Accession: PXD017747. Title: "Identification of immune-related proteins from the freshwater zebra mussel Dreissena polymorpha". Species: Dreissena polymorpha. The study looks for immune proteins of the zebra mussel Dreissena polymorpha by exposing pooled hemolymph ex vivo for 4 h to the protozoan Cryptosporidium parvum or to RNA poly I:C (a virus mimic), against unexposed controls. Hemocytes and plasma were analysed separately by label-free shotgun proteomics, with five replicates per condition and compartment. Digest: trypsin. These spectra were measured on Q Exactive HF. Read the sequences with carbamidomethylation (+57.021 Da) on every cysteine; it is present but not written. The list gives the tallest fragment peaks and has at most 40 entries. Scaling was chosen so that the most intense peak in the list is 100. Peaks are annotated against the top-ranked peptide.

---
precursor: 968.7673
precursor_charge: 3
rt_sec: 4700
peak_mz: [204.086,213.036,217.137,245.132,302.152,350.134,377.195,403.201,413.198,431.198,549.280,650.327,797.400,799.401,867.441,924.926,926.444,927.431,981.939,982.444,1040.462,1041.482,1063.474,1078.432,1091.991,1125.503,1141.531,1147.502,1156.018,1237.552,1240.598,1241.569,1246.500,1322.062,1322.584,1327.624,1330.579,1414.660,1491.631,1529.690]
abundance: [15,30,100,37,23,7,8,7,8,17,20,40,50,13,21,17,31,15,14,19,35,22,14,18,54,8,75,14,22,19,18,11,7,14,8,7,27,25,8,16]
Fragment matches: 377.195 y3 +AMR, 549.280 y5 +TA, 650.327 y6 +T, 797.400 y7 +F, 926.444 y8 +E, 1141.531 y10 +TN, 1240.598 y11 +V, 1327.624 y12 +S, 1414.660 y13 +S, 924.926 y17++, 981.939 y18++ +N, 1063.474 y19++ +Y, 1091.991 y20++ +G, 1156.018 y21++ +Q, 1237.552 y22++ +Y, 1330.579 y24++ +GE, 245.132 b2 +ML, 302.152 b3 +G, 431.198 b4 +E, 1147.502 y21-NH3++, 1322.062 y24-NH3++, 217.137 a2, 403.201 a4, 350.134 int GEY, 982.444 y18++ isotope
Top candidate: MLGEYQGYNPTVDSSVTNEFTTAAMR + a sodium ion in place of a proton (+21.982 Da) (site open) [high]
Observed mass: 2903.280 Da